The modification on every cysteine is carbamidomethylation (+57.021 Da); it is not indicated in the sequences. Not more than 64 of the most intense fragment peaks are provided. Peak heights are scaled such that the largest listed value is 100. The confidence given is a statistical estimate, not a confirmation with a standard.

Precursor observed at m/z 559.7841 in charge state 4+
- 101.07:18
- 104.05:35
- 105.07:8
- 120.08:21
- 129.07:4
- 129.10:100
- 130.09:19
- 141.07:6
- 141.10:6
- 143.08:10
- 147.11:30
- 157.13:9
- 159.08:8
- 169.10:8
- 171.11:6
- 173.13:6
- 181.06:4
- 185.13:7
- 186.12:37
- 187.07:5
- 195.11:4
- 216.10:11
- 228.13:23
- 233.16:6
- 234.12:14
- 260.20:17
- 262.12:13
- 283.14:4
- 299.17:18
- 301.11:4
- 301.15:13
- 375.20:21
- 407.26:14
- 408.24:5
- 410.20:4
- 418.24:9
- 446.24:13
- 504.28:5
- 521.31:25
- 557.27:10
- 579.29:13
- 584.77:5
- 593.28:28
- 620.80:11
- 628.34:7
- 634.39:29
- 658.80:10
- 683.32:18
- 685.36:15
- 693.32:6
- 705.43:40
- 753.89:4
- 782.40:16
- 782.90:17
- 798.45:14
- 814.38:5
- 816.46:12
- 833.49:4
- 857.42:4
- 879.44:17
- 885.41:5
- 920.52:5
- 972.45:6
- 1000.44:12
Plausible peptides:
1) GKN(deam)ANAQERSGAMSQALNFIK (prob. 0.85)
2) GKNAN(deam)AQERSGAMSQALNFIK (prob. 0.15)
The site of the modification is ambiguous.
Mods: deamidation on N3 | Elemental formula: C93H154N30O32S | Calculated mass: 2235.1066 Da | Precursor mass error: +0.3 ppm | Matched intensity: 73% | Bond coverage: 12 of 20 | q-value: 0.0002 | Organism: Mus musculus
Explained peaks (top candidate):
147.11  y1
260.20  y2
407.26  y3
521.31  y4
634.39  y5
705.43  y6
833.49  y7
920.52  y8
186.12  b2
301.15  b3
557.27  b6
593.28  b12^2
658.80  b13^2
129.10  y1-18
130.09  y1-17
504.28  y4-17
816.46  y7-17
169.10  b2-17
283.14  b3-18
584.77  b12-17^2
693.32  b14-18^2
129.07  int(GA)
157.13  int(AL-28)
159.08  int(N(deam)A-28)
185.13  int(AL)
187.07  int(N(deam)A)
216.10  int(SQ)
228.13  int(LN)
234.12  int(NF-28)
262.12  int(NF)
299.17  int(ALN)
301.11  int(N(deam)AN)
375.20  int(LNF)
446.24  int(ALNF)
101.07  immonium Q
104.05  immonium M
120.08  immonium F

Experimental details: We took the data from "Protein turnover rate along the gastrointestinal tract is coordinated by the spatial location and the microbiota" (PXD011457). Organism(s): Mus musculus. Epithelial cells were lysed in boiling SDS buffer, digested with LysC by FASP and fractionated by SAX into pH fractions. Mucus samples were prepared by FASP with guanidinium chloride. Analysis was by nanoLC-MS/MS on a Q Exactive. Experimental condition: fraction: SAX fraction pH 11. Tandem mass spectra were obtained by HCD.